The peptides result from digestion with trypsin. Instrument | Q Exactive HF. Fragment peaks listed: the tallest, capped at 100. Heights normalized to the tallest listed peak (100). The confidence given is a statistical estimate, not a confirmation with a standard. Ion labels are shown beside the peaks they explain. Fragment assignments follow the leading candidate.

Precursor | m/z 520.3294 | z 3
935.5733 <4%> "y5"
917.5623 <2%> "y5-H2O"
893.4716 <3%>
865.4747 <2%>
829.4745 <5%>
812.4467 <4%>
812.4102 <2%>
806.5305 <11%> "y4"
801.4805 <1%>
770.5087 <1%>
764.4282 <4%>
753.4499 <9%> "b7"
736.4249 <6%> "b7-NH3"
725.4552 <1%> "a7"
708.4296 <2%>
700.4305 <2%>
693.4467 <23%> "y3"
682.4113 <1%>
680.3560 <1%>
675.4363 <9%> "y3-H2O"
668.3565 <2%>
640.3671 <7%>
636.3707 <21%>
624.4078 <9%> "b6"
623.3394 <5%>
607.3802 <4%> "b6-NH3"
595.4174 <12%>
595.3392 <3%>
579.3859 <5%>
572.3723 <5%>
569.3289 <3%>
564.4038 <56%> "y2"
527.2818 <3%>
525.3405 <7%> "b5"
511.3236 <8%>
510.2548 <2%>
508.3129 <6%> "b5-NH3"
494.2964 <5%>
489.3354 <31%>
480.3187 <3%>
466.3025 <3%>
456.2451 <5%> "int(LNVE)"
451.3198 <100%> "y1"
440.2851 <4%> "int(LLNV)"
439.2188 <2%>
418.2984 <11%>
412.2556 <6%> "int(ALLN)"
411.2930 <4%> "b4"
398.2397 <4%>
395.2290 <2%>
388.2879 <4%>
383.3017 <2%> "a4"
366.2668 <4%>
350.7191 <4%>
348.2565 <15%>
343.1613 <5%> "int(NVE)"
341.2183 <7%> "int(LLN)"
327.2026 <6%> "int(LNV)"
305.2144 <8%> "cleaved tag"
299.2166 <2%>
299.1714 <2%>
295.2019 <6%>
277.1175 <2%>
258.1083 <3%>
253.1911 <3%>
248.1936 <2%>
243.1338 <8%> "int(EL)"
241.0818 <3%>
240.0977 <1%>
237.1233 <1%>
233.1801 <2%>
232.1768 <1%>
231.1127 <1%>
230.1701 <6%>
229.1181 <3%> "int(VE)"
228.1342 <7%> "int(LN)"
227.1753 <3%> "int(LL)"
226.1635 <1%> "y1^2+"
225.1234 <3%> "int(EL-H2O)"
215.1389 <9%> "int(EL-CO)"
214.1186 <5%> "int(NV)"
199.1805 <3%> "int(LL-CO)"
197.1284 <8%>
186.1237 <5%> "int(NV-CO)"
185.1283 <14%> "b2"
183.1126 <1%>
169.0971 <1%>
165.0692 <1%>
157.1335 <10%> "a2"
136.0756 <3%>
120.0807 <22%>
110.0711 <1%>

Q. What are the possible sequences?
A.
* IALLNVELELK(+304.21) | 99%